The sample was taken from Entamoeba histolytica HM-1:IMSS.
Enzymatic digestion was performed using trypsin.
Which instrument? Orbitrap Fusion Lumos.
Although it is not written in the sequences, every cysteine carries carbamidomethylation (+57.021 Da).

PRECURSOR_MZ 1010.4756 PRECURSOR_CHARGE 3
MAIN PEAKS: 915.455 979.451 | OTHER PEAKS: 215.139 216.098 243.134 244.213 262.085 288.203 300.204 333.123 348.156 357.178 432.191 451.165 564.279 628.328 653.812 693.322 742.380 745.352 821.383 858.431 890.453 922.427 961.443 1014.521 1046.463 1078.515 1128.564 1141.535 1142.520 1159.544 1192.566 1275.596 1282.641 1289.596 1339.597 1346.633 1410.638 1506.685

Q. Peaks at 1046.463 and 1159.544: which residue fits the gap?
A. Between the peaks lies a gap of 113.081, matching leucine or isoleucine (L/I), for which the residue mass is 113.084.

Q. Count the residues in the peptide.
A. Number of residues: 27.

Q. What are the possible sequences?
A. LENTGLDTSDLFAEIAM[+15.9949]NVGTQEM[+15.9949]ELR 0.99

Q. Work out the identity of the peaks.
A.
m/z 215.139: a2
m/z 216.098: int NT
m/z 243.134: b2
m/z 262.085: int M[+15.9949]N
m/z 288.203: y2
m/z 333.123: int AM[+15.9949]N
m/z 348.156: int FAE
m/z 357.178: b3
m/z 432.191: int AM[+15.9949]NV
m/z 564.279: y4
m/z 628.328: b6
m/z 693.322: y5
m/z 821.383: y6
m/z 858.431: y7-CH4SO
m/z 915.455: y8-CH4SO
m/z 922.427: y7
m/z 961.443: y8-H2O
m/z 979.451: y8
m/z 1014.521: y9-CH4SO
m/z 1046.463: b10
m/z 1078.515: y9
m/z 1128.564: y10-CH4SO
m/z 1141.535: b11-H2O
m/z 1142.520: b11-NH3
m/z 1159.544: b11
m/z 1192.566: y10
m/z 1275.596: y11-CH4SO
m/z 1289.596: b12-NH3
m/z 1339.597: y11
m/z 1346.633: y12-CH4SO
m/z 1410.638: y12
m/z 1506.685: b14